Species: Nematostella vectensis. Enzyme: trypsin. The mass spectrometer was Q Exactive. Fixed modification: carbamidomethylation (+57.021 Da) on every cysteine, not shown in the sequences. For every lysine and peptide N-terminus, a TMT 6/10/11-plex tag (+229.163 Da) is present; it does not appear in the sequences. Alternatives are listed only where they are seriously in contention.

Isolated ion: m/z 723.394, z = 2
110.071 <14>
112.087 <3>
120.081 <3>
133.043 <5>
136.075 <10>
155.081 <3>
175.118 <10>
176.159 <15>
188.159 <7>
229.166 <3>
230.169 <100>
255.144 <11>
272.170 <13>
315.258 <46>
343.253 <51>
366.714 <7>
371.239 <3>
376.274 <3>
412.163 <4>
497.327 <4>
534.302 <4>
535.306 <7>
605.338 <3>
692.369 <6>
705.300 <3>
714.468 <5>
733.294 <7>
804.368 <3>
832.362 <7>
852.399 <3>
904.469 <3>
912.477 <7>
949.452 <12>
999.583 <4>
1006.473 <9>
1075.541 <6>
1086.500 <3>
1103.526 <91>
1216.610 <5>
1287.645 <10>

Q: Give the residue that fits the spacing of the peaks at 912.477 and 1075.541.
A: The residue matching the gap of 163.064 is tyrosine (Y), residue mass 163.063.

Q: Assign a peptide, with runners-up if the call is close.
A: LPGPCSAYVPR, almost certain

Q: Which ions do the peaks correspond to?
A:
175.118 y1
272.170 y2
371.239 y3
534.302 y4
605.338 y5
692.369 y6
852.399 y7
949.452 y8
1006.473 y9
1103.526 y10
343.253 b1
497.327 b3
912.477 b7
1075.541 b8
255.144 y2-NH3
1086.500 y10-NH3
315.258 a1
155.081 internal PG
412.163 internal PGPC
112.087 imm R-NH3
133.043 imm C(cam)
136.075 imm Y
230.169 intact tag

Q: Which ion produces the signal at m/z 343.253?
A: Ion: b1. m/z: 343.253. Corresponds to the first residue (L), charge 1+.